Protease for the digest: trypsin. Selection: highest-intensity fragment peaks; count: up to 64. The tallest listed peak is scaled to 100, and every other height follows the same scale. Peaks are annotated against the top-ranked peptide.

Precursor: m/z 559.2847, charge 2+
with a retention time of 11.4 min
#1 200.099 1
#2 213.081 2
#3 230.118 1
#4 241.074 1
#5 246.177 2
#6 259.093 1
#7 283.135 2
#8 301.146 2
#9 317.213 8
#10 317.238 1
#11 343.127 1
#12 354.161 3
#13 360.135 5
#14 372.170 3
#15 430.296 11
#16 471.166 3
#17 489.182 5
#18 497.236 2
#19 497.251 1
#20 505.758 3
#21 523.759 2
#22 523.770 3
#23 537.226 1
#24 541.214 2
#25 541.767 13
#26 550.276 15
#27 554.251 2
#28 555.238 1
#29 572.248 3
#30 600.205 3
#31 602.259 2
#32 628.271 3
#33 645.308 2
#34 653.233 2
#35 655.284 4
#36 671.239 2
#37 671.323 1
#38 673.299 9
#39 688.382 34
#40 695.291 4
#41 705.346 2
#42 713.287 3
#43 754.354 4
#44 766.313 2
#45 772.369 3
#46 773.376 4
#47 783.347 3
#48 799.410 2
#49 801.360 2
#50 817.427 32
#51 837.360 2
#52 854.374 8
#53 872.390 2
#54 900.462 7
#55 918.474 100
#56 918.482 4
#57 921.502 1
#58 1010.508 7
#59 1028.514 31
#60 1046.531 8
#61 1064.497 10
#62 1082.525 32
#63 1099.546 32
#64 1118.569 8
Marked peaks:
- b(2), 200.099
- y(2), 246.177
- b(3)-H2O, 283.135
- b(3), 301.146
- y(3), 317.213
- internal-TEE, 360.135
- y(4), 430.296
- internal-TEEE, 489.182
- y(9)++, 523.770
- b(5)-H2O, 541.214
- parent-H2O++, 550.276
- b(6)-NH3, 671.239
- y(6), 688.382
- b(7)-H2O, 783.347
- y(7)-H2O, 799.410
- b(7), 801.360
- y(7), 817.427
- b(8)-H2O, 854.374
- b(8), 872.390
- y(8)-H2O, 900.462
- y(8), 918.482
- y(9)-H2O, 1028.514
- y(9), 1046.531
Plausible peptides: {"AQTEEELAVK": "confident"}
Formula: C47H80N12O19; Theoretical neutral mass: 1116.5663 Da; Stretches of unproven order: V9-K10